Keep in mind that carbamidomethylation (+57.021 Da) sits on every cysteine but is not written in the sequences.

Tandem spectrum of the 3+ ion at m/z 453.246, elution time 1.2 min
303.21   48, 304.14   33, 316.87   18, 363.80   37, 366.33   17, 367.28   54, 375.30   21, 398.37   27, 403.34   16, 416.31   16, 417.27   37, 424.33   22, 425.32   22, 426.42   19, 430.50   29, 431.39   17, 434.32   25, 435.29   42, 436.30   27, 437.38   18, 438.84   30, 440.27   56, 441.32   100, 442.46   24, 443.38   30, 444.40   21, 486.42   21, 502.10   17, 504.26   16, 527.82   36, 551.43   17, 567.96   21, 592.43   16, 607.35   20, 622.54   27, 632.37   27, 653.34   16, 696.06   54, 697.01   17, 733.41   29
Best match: unknown

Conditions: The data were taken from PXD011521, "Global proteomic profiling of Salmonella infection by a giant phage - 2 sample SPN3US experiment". Enzyme: trypsin. The mass spectrometer was LTQ Orbitrap Velos. Fragment tolerance: 0.5 m/z.